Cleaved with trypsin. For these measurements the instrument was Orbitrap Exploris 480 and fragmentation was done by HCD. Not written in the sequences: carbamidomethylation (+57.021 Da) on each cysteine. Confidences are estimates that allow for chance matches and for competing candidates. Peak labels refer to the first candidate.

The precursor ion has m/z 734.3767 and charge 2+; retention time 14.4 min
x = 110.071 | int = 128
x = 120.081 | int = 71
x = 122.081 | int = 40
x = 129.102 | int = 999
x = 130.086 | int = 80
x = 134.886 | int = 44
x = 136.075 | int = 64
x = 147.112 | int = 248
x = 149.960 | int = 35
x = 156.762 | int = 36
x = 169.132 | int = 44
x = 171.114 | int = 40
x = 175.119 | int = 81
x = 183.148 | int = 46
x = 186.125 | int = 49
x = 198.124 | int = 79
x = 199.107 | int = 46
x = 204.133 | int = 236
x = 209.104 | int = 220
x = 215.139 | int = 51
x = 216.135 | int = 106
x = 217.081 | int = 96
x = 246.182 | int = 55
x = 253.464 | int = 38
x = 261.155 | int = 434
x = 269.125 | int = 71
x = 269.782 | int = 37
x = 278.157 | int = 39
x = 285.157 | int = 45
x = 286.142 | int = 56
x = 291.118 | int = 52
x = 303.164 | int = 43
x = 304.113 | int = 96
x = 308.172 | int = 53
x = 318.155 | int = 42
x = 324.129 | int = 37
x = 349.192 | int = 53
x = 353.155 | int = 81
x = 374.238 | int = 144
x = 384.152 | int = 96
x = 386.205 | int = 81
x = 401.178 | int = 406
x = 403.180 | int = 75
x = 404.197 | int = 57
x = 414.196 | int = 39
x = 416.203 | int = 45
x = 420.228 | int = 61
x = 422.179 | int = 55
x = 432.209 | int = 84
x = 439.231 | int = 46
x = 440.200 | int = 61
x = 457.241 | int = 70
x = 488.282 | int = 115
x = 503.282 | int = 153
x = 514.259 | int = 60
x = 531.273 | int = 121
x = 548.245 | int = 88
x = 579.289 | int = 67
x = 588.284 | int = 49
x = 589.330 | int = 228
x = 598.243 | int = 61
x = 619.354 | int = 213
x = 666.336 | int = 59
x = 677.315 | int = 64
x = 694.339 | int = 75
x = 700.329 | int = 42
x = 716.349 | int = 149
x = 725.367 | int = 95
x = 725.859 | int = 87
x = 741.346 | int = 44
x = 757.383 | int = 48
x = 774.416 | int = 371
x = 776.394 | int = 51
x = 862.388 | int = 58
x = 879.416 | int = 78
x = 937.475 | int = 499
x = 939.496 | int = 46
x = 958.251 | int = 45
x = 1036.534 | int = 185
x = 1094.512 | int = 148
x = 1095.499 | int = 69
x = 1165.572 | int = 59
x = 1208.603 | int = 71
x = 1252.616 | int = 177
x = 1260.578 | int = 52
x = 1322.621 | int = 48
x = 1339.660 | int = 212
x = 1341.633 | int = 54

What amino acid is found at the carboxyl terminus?
Lysine, K.

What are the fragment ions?
y1 = 147.112, y2 = 204.133, y3 = 261.155, y4 = 374.238, y5 = 488.282, y6 = 589.330, y8 = 774.416, y9 = 937.475, y10 = 1036.534, y11 = 1165.572, y12 = 1252.616, y13 = 1339.660, b2 = 216.135, b3 = 303.164, b4 = 432.209, b5 = 531.273, b6 = 694.339, b8 = 879.416, b10 = 1094.512, y1-18 = 129.102, y1-17 = 130.086, y2-18 = 186.125, y8-17 = 757.383, y13-17 = 1322.621, b2-18 = 198.124, b2-17 = 199.107, b3-18 = 285.157, b3-17 = 286.142, b4-18 = 414.196, b5-17 = 514.259, b6-17 = 677.315, b8-17 = 862.388, a5 = 503.282, prec-18^2 = 725.367, prec-17^2 = 725.859, internal IG = 171.114, internal SE = 217.081, internal SSE = 304.113, internal TNIG = 386.205, internal GQTN = 401.178, internal SSEV = 403.180, internal QTNI = 457.241, immonium Y = 136.075

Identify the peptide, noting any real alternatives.
KSSEVYGQTNIGGK, very strong